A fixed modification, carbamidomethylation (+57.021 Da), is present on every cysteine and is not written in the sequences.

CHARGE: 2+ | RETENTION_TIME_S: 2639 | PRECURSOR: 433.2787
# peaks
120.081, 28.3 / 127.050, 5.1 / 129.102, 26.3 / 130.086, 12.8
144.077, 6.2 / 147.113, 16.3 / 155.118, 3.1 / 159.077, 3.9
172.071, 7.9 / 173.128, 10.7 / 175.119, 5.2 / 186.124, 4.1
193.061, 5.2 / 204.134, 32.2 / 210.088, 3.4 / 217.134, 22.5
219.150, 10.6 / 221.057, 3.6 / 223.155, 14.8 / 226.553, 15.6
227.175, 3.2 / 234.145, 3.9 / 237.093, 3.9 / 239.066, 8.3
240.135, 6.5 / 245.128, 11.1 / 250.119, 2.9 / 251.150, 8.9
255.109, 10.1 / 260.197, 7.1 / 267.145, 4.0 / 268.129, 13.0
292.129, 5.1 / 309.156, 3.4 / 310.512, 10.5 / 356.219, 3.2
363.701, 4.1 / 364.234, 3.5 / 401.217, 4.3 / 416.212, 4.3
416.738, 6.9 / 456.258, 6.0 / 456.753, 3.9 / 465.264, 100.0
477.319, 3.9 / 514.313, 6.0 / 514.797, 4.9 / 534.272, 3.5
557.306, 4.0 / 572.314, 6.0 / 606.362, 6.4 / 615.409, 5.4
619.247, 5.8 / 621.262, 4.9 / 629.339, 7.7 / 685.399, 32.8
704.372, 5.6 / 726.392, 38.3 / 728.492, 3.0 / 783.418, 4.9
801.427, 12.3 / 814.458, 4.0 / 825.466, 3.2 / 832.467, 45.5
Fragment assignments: y1 +K 147.11; y2 +L 260.20; y5 +LLE 615.41; y6 +I 728.49; b2 +HI 251.15; b3 +L 364.23; b4 +L 477.32; b5 +E 606.36; y1-H2O 129.10; y1-NH3 130.09; a2 223.16
Sequence: HILLELK, probability 0.90
PTMs: none; Intensity explained: 16%; Bond coverage: 6 of 6; Taxon: Fervidobacterium pennivorans; Observed mass: 864.543 Da
Probably mixed in: NGTVPFLRPDGK, 3+, precursor 434.24. Ions: b2 172.07; y2 204.13; y4 416.21; y5 572.31; y6 685.40; y7 832.47

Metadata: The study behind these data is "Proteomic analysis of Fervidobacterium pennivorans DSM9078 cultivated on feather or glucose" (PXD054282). The sample comes from Fervidobacterium pennivorans DSM 9078. The digestion used trypsin. The instrument was Orbitrap Exploris 480.